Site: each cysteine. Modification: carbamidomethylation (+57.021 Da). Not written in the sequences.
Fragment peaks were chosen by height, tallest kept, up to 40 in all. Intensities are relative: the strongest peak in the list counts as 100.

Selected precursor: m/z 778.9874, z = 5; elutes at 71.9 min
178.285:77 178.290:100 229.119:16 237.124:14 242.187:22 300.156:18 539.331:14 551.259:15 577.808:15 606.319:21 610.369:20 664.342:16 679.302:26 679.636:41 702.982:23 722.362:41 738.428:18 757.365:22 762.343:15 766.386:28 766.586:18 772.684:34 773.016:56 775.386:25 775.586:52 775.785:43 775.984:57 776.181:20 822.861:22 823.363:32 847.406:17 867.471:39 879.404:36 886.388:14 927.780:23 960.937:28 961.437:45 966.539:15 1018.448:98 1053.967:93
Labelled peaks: nothing assigned
Peptide: none found
Precursor neutral mass: 3889.901 Da

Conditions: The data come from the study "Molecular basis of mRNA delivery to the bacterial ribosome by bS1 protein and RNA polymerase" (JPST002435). Sampled organism(s): Escherichia coli. Sample details: fraction: peptide SEC fraction 5. The enzyme used for digestion was trypsin. Data were collected with HCD fragmentation on Orbitrap Fusion Lumos.